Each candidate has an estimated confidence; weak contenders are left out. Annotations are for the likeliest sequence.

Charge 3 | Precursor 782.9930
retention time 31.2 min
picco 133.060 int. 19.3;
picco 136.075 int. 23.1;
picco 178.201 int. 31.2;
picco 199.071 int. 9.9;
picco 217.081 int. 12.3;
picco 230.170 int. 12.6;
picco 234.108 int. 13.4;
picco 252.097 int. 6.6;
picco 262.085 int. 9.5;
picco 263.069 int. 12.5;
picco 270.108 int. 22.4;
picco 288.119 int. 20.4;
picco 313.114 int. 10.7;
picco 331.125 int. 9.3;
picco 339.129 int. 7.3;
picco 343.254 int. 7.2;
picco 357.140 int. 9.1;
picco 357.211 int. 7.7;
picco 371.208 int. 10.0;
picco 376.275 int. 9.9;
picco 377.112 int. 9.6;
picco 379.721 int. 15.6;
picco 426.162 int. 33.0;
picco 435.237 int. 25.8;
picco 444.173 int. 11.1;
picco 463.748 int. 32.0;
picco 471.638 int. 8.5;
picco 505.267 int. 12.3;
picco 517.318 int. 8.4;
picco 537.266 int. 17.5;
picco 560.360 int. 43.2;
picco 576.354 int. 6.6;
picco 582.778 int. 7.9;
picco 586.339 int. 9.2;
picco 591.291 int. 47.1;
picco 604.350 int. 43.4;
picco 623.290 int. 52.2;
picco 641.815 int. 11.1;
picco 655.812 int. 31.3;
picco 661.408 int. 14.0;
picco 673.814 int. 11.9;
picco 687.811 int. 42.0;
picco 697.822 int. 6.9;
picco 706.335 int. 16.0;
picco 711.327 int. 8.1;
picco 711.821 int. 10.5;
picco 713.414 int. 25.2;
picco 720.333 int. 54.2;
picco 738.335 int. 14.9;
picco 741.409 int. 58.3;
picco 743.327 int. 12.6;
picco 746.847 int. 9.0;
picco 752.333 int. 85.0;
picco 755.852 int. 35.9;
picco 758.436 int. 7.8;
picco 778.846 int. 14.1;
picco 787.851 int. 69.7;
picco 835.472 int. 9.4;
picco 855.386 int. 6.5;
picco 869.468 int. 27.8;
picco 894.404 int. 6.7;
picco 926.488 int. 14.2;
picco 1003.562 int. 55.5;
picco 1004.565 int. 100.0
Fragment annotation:
y_1 +N 133.060
y_2 +T 234.108
b_1 +(+229.16)-L 343.254
b_3 +SS 517.318
b_4 +S 604.350
b_5 +H 741.409
b_5++ 371.208
b_6 +Q 869.468
b_6++ 435.237
b_7 +G 926.488
b_7++ 463.748
b_8++ +M(+15.99) 537.266
b_10++ +GD 623.290
b_11++ +E 687.811
b_12++ +E 752.333
b_13++ +A 787.851
y_2-NH3 217.081
y_3-H2O 331.125
b_4-H2O 586.339
b_12-H2O++ 743.327
b_13-H2O++ 778.846
a_4 576.354
a_5 713.414
internal NM(+15.99) 262.085
internal M(+15.99)D 263.069
internal NM(+15.99)D 377.112
immonium Y 136.075
intact tag 230.170
Suggested sequence: (+229.16)-LSSSHQGM(+15.99)GDEEAYNM(+15.99)DTN
Confidence: 99%
Modifications: a TMT 6/10/11-plex tag on the N-terminus, oxidation on M8 and oxidation on M16
Elemental formula: C90[13C]4H144N25[15N]O40S2
Monoisotopic mass: 2345.9579 Da
Matched intensity: 49%
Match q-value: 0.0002
From protein: Ubiquitin carboxyl-terminal hydrolase 4 (Usp4, P35123)
Protein positions: 944-962
Species: Mus musculus
Order not shown by the fragments: G9-D10, Y14-D17

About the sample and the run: Sample: Mus musculus. Conditions of this sample: run type: fraction series; material: liver; genotype: Hlcs floxed; time: 24 h fasted; tmt mix: eGFP-injected control and iCre-injected Hlcs liver knockout; fraction: 6. Protein digestion was performed with trypsin. For these measurements the instrument was Orbitrap Fusion Lumos and fragmentation was done by HCD.